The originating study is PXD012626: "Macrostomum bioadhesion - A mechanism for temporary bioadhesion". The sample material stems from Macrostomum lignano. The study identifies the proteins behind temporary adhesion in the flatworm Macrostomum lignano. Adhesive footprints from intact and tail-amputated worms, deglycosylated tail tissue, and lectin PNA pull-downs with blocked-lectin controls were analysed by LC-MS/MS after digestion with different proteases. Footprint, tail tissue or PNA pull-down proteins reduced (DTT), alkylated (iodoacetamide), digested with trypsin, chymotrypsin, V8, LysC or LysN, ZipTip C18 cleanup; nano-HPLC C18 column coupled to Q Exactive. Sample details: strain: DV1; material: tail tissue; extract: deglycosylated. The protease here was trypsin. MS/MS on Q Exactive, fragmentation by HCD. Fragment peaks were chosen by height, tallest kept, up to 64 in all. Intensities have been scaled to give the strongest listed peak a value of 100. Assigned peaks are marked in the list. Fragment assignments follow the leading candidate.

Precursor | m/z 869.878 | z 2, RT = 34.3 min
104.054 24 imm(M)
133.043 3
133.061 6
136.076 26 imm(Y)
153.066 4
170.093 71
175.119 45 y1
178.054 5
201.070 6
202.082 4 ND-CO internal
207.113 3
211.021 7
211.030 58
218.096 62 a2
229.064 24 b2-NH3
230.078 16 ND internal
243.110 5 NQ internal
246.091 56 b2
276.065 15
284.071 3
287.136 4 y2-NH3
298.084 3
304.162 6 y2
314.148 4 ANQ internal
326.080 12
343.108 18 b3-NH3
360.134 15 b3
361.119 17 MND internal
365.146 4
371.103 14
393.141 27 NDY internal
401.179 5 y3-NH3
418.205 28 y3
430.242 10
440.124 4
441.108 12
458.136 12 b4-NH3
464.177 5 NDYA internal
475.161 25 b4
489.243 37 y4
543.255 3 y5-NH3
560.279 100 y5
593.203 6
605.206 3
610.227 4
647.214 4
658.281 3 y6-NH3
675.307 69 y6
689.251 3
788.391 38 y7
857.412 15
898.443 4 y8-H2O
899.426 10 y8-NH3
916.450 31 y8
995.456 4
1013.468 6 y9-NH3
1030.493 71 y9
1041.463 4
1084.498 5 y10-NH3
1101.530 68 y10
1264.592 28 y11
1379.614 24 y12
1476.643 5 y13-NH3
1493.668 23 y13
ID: NMNDYANQLDAANER
Certainty: high
Modified residues: none; Matched intensity: 77%; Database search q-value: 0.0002; Order not fixed by the main ion series: N1-M2